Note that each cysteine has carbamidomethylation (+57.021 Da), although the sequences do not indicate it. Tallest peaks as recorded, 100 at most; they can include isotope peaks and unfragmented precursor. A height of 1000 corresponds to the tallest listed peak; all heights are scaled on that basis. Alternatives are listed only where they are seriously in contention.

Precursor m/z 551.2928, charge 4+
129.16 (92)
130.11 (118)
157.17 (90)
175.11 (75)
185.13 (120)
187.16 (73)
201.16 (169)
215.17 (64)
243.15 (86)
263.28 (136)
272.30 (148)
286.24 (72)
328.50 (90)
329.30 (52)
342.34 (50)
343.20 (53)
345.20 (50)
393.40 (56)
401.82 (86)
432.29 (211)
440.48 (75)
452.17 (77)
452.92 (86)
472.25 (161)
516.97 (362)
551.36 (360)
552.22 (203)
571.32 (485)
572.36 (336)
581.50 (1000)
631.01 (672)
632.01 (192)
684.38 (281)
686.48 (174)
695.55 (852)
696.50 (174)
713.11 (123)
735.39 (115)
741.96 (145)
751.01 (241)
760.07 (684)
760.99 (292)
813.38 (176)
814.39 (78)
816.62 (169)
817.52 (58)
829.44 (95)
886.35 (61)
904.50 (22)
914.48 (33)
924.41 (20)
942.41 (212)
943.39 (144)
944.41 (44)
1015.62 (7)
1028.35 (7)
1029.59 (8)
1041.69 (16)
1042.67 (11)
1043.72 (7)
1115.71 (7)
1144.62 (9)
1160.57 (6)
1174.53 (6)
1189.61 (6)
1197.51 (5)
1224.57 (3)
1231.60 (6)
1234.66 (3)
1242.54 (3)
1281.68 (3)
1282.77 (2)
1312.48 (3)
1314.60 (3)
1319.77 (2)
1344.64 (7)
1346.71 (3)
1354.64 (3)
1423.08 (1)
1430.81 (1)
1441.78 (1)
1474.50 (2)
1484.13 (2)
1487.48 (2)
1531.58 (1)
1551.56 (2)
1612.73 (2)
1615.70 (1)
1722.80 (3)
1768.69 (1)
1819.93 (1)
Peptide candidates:
#1 ERWVLEEVEERTTLSGLR (99%)
Calculated mass: 2201.1440 Da
Mass error: -0.9 ppm
Share of listed intensity explained: 62%
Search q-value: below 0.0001
Species: Mus musculus
Measured neutral mass: 2201.142 Da
Annotation: 175.11 [y1 +R], 345.20 [y3 +GL], 432.29 [y4 +S], 452.17 [y8 2+], 516.97 [y9 2+ +E], 581.50 [y10 2+ +E], 631.01 [y11 2+ +V], 695.55 [y12 2+ +E], 760.07 [y13 2+ +E], 816.62 [y14 2+ +L], 472.25 [b3 +ERW], 571.32 [b4 +V], 684.38 [b5 +L], 813.38 [b6 +E], 942.41 [b7 +E], 829.44 [b13 2+], 157.17 [y1-H2O], 686.48 [y12-H2O 2+], 751.01 [y13-H2O 2+], 924.41 [b7-H2O], 914.48 [a7], 814.39 [b6 iso1], 943.39 [b7 iso1]

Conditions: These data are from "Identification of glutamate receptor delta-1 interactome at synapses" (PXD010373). The sample was sourced from Mus musculus. Recorded for this sample: strain: Swiss; material: brain synaptic membrane fraction; time: postnatal day 15; extract: immunoprecipitation, on-bead tryptic digest. Digestion enzyme: trypsin. MS instrument: Orbitrap Fusion Lumos | fragmentation: HCD. Expect fragment mass errors of up to 0.5 m/z.